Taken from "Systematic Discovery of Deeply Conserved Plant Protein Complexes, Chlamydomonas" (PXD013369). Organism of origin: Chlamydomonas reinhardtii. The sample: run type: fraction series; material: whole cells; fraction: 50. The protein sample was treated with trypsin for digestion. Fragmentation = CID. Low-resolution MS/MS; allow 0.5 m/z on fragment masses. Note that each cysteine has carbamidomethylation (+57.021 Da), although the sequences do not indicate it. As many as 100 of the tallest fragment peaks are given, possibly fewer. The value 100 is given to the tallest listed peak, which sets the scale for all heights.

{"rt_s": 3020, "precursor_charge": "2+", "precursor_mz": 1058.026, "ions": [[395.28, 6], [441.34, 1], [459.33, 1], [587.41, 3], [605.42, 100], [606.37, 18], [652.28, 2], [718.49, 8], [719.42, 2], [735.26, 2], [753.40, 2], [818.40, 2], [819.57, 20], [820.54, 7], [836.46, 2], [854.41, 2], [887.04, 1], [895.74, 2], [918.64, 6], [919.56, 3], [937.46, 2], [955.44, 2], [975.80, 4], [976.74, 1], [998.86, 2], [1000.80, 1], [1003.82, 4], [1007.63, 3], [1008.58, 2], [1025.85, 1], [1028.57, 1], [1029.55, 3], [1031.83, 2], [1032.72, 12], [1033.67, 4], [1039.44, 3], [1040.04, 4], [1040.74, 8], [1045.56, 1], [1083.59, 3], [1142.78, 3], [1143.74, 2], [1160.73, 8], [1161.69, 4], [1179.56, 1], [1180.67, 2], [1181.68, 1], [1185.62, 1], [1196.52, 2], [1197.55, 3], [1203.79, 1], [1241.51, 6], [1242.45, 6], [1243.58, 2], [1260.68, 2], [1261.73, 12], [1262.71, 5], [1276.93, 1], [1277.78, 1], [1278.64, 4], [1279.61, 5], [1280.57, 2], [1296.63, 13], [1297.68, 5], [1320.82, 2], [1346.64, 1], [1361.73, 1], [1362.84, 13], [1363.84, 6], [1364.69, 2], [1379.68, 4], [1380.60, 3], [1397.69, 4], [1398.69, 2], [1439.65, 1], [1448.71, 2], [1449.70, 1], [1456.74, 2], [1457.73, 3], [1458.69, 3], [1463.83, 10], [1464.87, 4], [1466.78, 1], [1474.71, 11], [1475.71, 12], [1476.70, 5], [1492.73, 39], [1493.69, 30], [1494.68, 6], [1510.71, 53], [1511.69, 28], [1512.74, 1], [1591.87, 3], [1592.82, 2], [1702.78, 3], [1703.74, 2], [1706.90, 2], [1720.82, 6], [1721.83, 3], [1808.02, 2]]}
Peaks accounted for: 395.28 (y3 +TFK) | 605.42 (y5 +PI) | 718.49 (y6 +I) | 819.57 (y7 +T) | 918.64 (y8 +V) | 1032.72 (y9 +N) | 1160.73 (y10 +Q) | 1261.73 (y11 +T) | 1362.84 (y12 +T) | 1463.83 (y13 +T) | 1591.87 (y14 +Q) | 1706.90 (y15 +D) | 1808.02 (y16 +T) | 854.41 (b7) | 1083.59 (b9 +TQ) | 1197.55 (b10 +N) | 1296.63 (b11 +V) | 1397.69 (b12 +T) | 1510.71 (b13 +I) | 1720.82 (b15 +PI) | 587.41 (y5-H2O) | 1142.78 (y10-H2O) | 937.46 (b8-H2O) | 1278.64 (b11-H2O) | 1279.61 (b11-NH3) | 1379.68 (b12-H2O) | 1492.73 (b13-H2O) | 1702.78 (b15-H2O) | 606.37 (y5 iso1) | 719.42 (y6 iso1) | 820.54 (y7 iso1) | 919.56 (y8 iso1) | 1033.67 (y9 iso1) | 1161.69 (y10 iso1) | 1262.71 (y11 iso1) | 1280.57 (b11-NH3 iso1) | 1297.68 (b11 iso1) | 1363.84 (y12 iso1) | 1398.69 (b12 iso1) | 1464.87 (y13 iso1) | 1493.69 (b13-H2O iso1) | 1511.69 (b13 iso1) | 1592.82 (y14 iso1) | 1703.74 (b15-H2O iso1) | 1721.83 (b15 iso1)
Assignment: FCTDQTTTQNVTIPITFK
How sure: 99%
Not ruled out: none close
Modified residues: only the fixed ones; Molecular formula: C93H147N23O31S; Calculated monoisotopic mass: 2114.0354 Da; Cleavages seen: 13 of 17; Protein match: C2 NT-type domain-containing protein (CHLRE_09g392655v5, A0A2K3DEA8); Organism: Chlamydomonas reinhardtii; Neutral mass: 2114.037 Da; Stretches of unproven order: F1-C2, P14-I15, T16-K18